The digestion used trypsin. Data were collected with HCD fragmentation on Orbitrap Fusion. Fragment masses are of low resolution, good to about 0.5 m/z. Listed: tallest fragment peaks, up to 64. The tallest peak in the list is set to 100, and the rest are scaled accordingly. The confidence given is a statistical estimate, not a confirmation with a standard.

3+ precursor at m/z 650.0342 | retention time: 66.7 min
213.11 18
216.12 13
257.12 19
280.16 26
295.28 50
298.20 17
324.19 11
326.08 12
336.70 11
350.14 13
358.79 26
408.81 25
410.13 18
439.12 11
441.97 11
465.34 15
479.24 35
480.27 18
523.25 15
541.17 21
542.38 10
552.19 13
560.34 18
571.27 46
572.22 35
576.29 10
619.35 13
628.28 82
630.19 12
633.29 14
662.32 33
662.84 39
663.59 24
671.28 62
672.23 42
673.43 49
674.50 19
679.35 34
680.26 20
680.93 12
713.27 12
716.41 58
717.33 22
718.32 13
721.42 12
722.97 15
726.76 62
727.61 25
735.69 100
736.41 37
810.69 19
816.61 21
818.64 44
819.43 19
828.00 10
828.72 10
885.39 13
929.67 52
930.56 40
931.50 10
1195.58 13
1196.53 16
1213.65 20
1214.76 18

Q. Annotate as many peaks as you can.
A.
| m/z | ion |
|---|---|
| 295.28 | y2 |
| 479.24 | y4 |
| 257.12 | b3 |
| 679.35 | b7 |
| 816.61 | b8 |
| 408.81 | b8^2+ |
| 929.67 | b9 |
| 465.34 | b9^2+ |
| 571.27 | b11^2+ |
| 628.28 | b12^2+ |
| 671.28 | b13^2+ |
| 735.69 | b14^2+ |
| 523.25 | b15^3+ |
| 552.19 | b16^3+ |
| 818.64 | b16-H2O^2+ |
| 680.26 | b7 M+1 |

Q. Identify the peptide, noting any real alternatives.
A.
1) AGKPILVHIPDLSQPSLY [confident]

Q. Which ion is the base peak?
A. That peak, m/z 735.69, is b14^2+: the first 14 residues (AGKPILVHIPDLSQ), charge 2+.

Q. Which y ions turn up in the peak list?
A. y2 and y4.